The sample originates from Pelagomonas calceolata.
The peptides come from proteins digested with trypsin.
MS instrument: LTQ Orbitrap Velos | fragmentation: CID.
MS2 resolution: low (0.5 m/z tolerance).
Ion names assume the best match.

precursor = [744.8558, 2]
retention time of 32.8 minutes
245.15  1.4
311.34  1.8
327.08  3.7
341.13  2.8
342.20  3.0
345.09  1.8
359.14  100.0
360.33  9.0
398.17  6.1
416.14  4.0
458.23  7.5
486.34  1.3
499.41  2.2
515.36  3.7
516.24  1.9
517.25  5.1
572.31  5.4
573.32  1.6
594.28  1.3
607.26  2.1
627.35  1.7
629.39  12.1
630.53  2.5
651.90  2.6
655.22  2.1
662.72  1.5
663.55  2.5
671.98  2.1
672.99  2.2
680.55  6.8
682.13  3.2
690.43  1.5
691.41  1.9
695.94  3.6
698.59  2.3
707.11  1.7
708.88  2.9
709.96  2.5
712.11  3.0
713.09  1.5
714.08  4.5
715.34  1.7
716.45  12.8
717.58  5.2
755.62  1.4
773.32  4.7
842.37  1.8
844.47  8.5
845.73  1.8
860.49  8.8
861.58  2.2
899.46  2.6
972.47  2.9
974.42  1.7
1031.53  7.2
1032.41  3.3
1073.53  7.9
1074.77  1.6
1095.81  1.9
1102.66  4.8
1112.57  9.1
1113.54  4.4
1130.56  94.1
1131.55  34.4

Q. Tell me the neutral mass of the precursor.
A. M = (m/z − 1.00728) × 2 = 1487.697 Da.

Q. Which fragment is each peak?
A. 359.14 = y3 +PSR, 458.23 = y4 +V, 515.36 = y5 +G, 572.31 = y6 +G, 629.39 = y7 +G, 716.45 = y8 +S, 844.47 = y9 +Q, 972.47 = y10 +Q, 1073.53 = y11 +T, 680.55 = y14^2 +QSA, 416.14 = b4, 517.25 = b5 +T, 773.32 = b7 +QQ, 860.49 = b8 +S, 974.42 = b10 +GG, 1031.53 = b11 +G, 1130.56 = b12 +V, 341.13 = y3-H2O, 342.20 = y3-NH3, 327.08 = b3-H2O, 398.17 = b4-H2O, 899.46 = b9-H2O, 1112.57 = b12-H2O, 360.33 = y3 iso1, 573.32 = y6 iso1, 630.53 = y7 iso1, 717.58 = y8 iso1, 861.58 = b8 iso1, 1032.41 = b11 iso1, 1131.55 = b12 iso1

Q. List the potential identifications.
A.
1. (+42.01)-SQSATQQSGGGVPSR 99%

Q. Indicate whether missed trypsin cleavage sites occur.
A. It has none.

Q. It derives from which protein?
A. Uncharacterized protein (PECAL_2P19510, A0A8J2SBZ0), residues 2 to 16.

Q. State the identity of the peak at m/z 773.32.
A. m/z: 773.32 | Ion: b7 | Description: the first 7 residues (SQSATQQ), charge 1+